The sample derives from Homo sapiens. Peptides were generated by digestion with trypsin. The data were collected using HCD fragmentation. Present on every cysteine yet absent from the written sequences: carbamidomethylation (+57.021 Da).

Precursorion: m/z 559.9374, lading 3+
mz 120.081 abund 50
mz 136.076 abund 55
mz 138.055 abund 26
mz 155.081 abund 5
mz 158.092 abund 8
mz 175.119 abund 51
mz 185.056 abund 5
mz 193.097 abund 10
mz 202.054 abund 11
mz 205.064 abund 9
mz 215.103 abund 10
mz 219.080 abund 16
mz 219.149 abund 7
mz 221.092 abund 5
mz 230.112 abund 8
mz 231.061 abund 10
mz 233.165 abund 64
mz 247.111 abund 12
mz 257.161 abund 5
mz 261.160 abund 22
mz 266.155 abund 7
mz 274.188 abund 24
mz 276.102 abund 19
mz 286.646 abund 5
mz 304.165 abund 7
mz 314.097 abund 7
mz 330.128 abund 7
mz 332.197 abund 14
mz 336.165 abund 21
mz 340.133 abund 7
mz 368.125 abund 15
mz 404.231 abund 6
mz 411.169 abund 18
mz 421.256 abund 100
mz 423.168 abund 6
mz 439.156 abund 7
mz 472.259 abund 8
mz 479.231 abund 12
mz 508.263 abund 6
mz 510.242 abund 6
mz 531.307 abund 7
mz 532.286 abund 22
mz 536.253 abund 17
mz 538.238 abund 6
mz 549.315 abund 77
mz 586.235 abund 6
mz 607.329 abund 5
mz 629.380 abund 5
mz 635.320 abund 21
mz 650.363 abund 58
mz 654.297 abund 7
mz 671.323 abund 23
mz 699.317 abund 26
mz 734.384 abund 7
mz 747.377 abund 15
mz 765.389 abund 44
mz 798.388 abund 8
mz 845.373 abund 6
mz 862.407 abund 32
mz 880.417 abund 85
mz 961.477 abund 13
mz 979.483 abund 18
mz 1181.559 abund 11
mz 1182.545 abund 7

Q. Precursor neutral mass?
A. Mass (neutral) 1676.790 Da, computed as (m/z − 1.00728) × 3.

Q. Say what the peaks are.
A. y1 +R 175.119, y2 +V 274.188, y3 +F 421.256, y4 +Q 549.315, y5 +T 650.363, y6 +D 765.389, y7 +D 880.417, y8 +V 979.483, b2 +FI 261.160, b3 +A 332.197, b4 +M[Oxidation] 479.231, b5 +G 536.253, b6 +Y 699.317, b7 +V 798.388, y1-NH3 158.092, y2-NH3 257.161, y3-NH3 404.231, y4-H2O 531.307, y4-NH3 532.286, y6-H2O 747.377, y7-H2O 862.407, y8-H2O 961.477, y10-H2O 1181.559, y10-NH3 1182.545, b5-CH4SO 472.259, b6-CH4SO 635.320, b7-CH4SO 734.384, a2 233.165, a5 508.263, a6 671.323, int. GY-CO 193.097, int. M[Oxidation]G 205.064, int. VD 215.103, int. AM[Oxidation] 219.080, int. GY 221.092, int. TQ 230.112, int. DD 231.061, int. AM[Oxidation]G 276.102, int. VDD 330.128, int. M[Oxidation]GY 368.125, imm(F) 120.081, imm(Y) 136.076

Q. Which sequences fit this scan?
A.
* FIAM[Oxidation]GYVDDTQFVR, probability 0.99

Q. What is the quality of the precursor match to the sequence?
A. By calculation the m/z is 559.9362, which means an error of +2.1 ppm.